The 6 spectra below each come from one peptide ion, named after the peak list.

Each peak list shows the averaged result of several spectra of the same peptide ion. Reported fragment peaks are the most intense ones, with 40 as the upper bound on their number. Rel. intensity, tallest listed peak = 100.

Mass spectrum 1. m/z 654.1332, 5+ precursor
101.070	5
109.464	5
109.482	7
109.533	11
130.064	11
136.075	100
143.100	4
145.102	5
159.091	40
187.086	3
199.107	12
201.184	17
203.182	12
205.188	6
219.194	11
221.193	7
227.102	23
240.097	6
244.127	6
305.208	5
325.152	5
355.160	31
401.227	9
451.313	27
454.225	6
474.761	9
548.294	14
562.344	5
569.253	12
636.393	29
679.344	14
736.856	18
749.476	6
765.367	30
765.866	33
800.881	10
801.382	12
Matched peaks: 451.313 y1, 636.393 y3, 749.476 y4, 401.227 b5++, 474.761 b6++, 548.294 b7++, 679.344 b9++, 736.856 b10++, 765.367 b11++, 800.881 b12++, 562.344 y2-NH3, 199.107 internal PE-CO, 227.102 internal PE, 355.160 internal PEQ, 454.225 internal PEQV, 569.253 internal PEQVD, 101.070 Q immonium, 136.075 Y immonium, 159.091 W immonium, 305.208 intact tag, 765.866 b11++ M+1, 801.382 b12++ M+1
Suggested sequence: [+304.2054]-GGRPEFFFDDGAYPEQVDWIGQK[+304.2054] (90%)
Theoretical neutral mass: 3265.6294 Da; Order not shown by the fragments: G1-E5, F8-D9, Y13-W19, G21-Q22

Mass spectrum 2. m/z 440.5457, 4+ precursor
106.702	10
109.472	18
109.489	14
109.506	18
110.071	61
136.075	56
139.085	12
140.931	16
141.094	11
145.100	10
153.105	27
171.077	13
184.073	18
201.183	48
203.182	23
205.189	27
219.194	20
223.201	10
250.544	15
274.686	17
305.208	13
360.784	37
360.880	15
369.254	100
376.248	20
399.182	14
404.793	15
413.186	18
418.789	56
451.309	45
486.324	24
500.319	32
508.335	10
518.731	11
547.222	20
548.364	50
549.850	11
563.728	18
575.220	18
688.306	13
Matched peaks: 451.309 y1, 548.364 y2, 274.686 y2++, 369.254 b1++, 418.789 b2++, 500.319 b3++, 549.850 b4++, 136.075 Y immonium, 305.208 intact tag
Suggested sequence: [+304.2054]-K[+304.2054]VYVLPK[+304.2054] (99%)
Theoretical neutral mass: 1758.1536 Da; Order not shown by the fragments: none

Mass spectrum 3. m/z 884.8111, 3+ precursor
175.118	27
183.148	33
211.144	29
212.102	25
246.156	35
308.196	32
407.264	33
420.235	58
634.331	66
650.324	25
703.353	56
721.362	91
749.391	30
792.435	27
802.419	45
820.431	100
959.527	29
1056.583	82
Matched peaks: 175.118 y1, 246.156 y2, 650.324 y6, 749.391 y7, 959.527 y9, 1056.583 y10, 420.235 b1, 634.331 b3, 721.362 b4, 820.431 b5, 703.353 b4-H2O, 802.419 b5-H2O, 792.435 a5, 183.148 internal PI-CO, 211.144 internal PI, 308.196 internal PPI, 407.264 internal PPIV
Suggested sequence: [+304.2054]-DVDSVLQTLSSFPPIVFAGEAR (90%)
Theoretical neutral mass: 2651.4113 Da; Order not shown by the fragments: V2-D3, L6-F12, P14-I15, F17-E20

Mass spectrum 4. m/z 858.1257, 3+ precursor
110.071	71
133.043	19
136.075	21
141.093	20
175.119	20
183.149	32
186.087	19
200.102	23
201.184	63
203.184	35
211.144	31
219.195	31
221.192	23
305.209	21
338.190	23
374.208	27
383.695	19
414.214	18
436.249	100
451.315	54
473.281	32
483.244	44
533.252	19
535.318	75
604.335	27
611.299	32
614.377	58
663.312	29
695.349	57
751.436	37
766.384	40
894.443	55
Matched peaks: 451.315 y1, 614.377 y2, 751.436 y3, 436.249 b1, 535.318 b2, 695.349 b3, 766.384 b4, 894.443 b5, 183.149 internal PL-CO, 186.087 internal AN, 200.102 internal AQ, 211.144 internal PL, 374.208 internal PLY, 414.214 internal YLH, 110.071 H immonium, 133.043 C(cam) immonium, 136.075 Y immonium, 305.209 intact tag
Suggested sequence: [+304.2054]-MVC[+57.0215]AQAANANPLYLHYK[+304.2054] (99%)
Theoretical neutral mass: 2571.3551 Da; Order not shown by the fragments: A6-L14

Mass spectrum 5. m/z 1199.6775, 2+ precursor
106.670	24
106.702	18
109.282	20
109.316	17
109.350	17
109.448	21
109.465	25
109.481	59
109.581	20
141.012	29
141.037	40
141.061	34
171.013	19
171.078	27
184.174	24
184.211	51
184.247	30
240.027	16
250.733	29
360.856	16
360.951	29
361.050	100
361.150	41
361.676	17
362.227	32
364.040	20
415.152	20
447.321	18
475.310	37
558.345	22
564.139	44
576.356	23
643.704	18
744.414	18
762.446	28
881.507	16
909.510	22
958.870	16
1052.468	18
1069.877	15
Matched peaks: 362.227 b1, 475.310 b2, 576.356 b3, 762.446 b4, 909.510 b5, 558.345 b3-H2O, 744.414 b4-H2O, 447.321 a2, 881.507 a5
Suggested sequence: [+304.2054]-GLTWFIPSDDPTLISK[+304.2054] (90%)
Theoretical neutral mass: 2397.3405 Da; Order not shown by the fragments: I6-K16

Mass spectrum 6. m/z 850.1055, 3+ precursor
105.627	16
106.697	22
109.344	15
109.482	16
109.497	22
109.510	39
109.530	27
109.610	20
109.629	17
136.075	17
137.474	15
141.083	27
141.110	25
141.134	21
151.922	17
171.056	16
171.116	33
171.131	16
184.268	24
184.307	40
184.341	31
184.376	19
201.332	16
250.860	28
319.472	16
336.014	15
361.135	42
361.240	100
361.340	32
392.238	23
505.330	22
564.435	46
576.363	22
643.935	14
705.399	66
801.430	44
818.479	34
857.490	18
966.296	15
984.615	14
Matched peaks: 801.430 y6, 392.238 b1, 505.330 b2, 576.363 b3, 705.399 b4, 818.479 b5
Suggested sequence: [+304.2054]-SLAELMQEANQEVPEWLTR (90%)
Theoretical neutral mass: 2547.2946 Da; Order not shown by the fragments: M6-V13, P14-R19

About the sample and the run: organism=Arabidopsis thaliana. Fragmented by HCD.